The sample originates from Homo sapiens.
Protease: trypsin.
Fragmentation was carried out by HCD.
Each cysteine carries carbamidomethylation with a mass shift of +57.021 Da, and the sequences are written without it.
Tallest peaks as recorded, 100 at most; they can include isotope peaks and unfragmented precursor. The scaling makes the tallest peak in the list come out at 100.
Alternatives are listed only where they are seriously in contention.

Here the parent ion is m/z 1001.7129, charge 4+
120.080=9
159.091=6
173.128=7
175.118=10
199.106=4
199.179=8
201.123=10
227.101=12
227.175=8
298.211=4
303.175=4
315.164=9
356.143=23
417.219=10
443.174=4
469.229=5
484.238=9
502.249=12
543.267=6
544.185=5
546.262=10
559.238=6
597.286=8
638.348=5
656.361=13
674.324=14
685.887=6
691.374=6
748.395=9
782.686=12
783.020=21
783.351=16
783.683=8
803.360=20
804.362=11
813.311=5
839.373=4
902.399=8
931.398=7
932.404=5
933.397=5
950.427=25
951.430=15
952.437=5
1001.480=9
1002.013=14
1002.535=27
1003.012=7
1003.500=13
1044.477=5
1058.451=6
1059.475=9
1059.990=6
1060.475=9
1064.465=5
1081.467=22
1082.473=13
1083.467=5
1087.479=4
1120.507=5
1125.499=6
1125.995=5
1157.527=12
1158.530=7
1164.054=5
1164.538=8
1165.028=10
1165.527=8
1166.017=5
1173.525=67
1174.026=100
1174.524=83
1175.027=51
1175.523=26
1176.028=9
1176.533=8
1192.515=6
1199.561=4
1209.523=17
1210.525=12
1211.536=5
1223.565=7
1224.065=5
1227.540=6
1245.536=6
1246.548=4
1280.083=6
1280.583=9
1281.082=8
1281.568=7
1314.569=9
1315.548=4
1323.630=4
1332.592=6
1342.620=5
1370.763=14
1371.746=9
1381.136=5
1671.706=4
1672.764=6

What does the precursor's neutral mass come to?
4002.822 Da, where the mass equals 4 times (m/z − 1.00728).

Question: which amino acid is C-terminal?
Arginine, symbol R.

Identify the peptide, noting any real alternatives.
LSATEPSDEDTVSLNVPMSNIMEEEQIIKEDSCHR
Match confidence: very likely
Other possibilities: nothing close

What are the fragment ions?
175.118 = y(1); 559.238 = y(4); 931.398 = y(7); 1044.477 = y(8); 1672.764 = y(13); 902.399 = y(14)²⁺; 1059.475 = y(17)²⁺; 1173.525 = y(19)²⁺; 782.686 = y(19)³⁺; 1280.083 = y(21)²⁺; 201.123 = b(2); 502.249 = b(5); 1245.536 = b(12); 1332.592 = b(13); 950.427 = y(15)-NH3²⁺; 1164.538 = y(19)-H2O²⁺; 484.238 = b(5)-H2O; 1227.540 = b(12)-H2O; 1314.569 = b(13)-H2O; 173.128 = a(2); 315.164 = internal SLN; 544.185 = internal PSDED; 783.020 = y(19)³⁺+i; 783.351 = y(19)³⁺+2i; 783.683 = y(19)³⁺+3i; 932.404 = y(7)+i; 1174.026 = y(19)²⁺+i; 1174.524 = y(19)²⁺+2i; 1175.027 = y(19)²⁺+3i; 1246.548 = b(12)+i; 1280.583 = y(21)²⁺+i; 1281.082 = y(21)²⁺+2i
Likely co-fragmented peptide: ILAETQPELGTWGDGKGEDELSPEEIQMFEQENQR (4+), giving 227.175 = b(2); 298.211 = b(3); 303.175 = y(2); 417.219 = y(3); 546.262 = y(4); 656.361 = b(6); 674.324 = y(5); 803.360 = y(6); 1081.467 = y(8); 1209.523 = y(9)